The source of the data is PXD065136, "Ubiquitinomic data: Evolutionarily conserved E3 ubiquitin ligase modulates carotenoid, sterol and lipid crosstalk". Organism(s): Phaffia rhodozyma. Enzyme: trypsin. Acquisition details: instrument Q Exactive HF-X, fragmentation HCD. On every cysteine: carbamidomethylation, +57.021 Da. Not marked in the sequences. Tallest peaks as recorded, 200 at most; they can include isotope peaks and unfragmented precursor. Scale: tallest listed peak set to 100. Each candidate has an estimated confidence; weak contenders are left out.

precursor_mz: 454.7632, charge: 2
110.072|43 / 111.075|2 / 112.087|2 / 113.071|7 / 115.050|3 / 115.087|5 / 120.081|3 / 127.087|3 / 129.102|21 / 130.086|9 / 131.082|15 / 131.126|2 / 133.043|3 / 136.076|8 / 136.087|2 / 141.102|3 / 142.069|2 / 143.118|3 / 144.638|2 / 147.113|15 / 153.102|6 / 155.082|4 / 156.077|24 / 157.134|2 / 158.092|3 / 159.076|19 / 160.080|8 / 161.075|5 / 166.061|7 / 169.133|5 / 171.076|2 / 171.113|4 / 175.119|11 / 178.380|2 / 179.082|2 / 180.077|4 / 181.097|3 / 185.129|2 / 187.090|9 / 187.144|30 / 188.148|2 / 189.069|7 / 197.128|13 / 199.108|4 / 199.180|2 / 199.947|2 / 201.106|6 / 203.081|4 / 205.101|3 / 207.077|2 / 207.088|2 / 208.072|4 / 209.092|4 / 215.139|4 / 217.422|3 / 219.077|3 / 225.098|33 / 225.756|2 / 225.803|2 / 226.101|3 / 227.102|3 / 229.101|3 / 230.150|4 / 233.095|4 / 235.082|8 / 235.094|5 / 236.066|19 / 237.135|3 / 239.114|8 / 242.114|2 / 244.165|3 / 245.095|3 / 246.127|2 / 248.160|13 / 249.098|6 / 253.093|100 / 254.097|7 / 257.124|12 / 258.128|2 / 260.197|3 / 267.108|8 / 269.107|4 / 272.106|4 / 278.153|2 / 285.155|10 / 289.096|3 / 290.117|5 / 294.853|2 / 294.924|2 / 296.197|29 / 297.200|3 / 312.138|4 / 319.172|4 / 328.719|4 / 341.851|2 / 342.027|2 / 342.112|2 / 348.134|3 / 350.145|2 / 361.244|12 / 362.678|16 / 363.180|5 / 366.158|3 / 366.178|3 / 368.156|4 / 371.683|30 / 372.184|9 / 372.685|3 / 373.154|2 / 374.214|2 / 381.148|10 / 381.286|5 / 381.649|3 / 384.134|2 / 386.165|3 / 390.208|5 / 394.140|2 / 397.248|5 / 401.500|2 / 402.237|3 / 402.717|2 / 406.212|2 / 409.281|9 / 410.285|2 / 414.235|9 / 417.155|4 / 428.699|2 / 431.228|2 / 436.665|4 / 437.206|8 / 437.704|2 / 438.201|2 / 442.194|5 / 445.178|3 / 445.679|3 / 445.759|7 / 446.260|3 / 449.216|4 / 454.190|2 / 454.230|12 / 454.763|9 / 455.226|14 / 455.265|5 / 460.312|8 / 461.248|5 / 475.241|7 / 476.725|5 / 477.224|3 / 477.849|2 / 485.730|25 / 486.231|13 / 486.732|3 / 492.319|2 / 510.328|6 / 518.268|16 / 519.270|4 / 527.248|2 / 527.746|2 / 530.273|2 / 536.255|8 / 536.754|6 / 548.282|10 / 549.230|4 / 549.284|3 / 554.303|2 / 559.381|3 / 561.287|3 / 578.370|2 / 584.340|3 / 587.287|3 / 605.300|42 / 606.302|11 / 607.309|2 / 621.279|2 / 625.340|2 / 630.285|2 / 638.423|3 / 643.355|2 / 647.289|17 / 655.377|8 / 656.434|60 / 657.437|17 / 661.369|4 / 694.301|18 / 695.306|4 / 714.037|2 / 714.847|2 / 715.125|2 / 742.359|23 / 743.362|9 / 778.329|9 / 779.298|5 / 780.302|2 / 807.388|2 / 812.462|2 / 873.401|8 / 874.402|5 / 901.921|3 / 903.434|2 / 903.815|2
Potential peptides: {"DHPVVITK": "99%"}
PTMs: none; Elemental formula: C41H69N11O12; Calculated monoisotopic mass: 907.5127 Da; Precursor error: -1.0 ppm; Explained intensity: 34%; Order not fixed by the main ion series: none
Matched peaks: 110.07 imm. H; 111.08 imm. H M+1; 129.10 y1-H2O; 130.09 y1-NH3; 147.11 y1; 225.10 a2; 226.10 a2 M+1; 230.15 y2-H2O; 235.08 b2-H2O; 248.16 y2; 253.09 b2; 254.10 b2 M+1; 296.20 int(PVV); 297.20 int(PVV) M+1; 328.72 y6²⁺; 350.15 b3; 361.24 y3; 397.25 y7²⁺; 409.28 int(PVVI); 410.29 int(PVVI) M+1; 445.76 precursor-H2O²⁺; 446.26 precursor-H2O²⁺ M+1; 449.22 b4; 454.76 precursor²⁺; 455.27 precursor²⁺ M+1; 460.31 y4; 510.33 int(PVVIT); 530.27 b5-H2O; 548.28 b5; 549.28 b5 M+1; 559.38 y5; 638.42 y6-H2O; 643.36 b6-H2O; 656.43 y6; 657.44 y6 M+1; 661.37 b6